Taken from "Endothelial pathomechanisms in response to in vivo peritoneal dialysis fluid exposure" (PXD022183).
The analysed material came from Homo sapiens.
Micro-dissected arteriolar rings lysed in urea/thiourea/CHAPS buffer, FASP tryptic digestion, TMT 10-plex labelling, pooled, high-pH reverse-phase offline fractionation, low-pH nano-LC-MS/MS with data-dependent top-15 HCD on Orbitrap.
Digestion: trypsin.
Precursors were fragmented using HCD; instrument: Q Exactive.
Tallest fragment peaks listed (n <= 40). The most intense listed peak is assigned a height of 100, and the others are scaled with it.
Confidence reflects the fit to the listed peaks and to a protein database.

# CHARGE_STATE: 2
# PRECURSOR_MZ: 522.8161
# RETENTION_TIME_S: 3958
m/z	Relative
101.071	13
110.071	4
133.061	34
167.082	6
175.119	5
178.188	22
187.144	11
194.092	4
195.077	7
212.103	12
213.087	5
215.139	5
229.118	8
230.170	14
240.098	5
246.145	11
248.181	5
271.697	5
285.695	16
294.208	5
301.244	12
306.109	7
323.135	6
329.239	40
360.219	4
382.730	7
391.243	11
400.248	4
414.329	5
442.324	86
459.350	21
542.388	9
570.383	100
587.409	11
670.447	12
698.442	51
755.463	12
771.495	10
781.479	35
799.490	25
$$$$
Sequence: (tmt)-VLQQTLN (99%)
Modified residues: a TMT 6/10/11-plex tag on the N-terminus; Chemical formula: C43[13C]4H82N11[15N]O14; Precursor mass error: -0.1 ppm; Matched intensity: 72%; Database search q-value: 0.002; From protein: Importin-7 (IPO7, O95373); Location: 321-327; Taxon: Homo sapiens; Measured neutral mass: 1043.618 Da; Residues whose order the peaks leave open: none
Fragment ions: 101.071 imm. Q | 133.061 y1 | 187.144 TL-CO internal | 215.139 TL internal | 229.118 y2-NH3 | 230.170 intact tag | 246.145 y2 | 301.244 a1 | 329.239 b1 | 414.329 a2 | 442.324 b2 | 542.388 a3 | 570.383 b3 | 670.447 a4 | 698.442 b4 | 771.495 a5 | 781.479 b5-H2O | 799.490 b5